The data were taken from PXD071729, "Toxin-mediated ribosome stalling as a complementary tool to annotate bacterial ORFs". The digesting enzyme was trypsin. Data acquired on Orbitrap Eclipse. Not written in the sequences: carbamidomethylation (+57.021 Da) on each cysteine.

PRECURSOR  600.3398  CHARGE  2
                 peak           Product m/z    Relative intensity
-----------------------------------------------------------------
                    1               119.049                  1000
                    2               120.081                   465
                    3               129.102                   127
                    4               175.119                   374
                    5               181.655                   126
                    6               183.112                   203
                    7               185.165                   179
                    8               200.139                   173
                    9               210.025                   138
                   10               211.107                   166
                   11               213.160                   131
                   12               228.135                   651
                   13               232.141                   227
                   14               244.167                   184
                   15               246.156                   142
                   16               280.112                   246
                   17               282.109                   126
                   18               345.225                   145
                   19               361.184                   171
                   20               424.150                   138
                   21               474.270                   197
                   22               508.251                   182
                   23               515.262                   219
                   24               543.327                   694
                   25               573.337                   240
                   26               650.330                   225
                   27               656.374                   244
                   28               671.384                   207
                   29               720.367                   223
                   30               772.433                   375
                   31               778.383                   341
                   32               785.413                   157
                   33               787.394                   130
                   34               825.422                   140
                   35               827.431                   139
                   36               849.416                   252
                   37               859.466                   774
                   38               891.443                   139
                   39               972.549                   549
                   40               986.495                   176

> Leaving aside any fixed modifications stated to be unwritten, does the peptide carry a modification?
None.

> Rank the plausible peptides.
- LNLSTQPTVAR 0.99

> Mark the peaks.
y8	859.466
y5	543.327
b2	228.135
y9	972.549
y7	772.433
y1	175.119
y6	671.384
a2	200.139
b2-NH3	211.107
y3	345.225
y2	246.156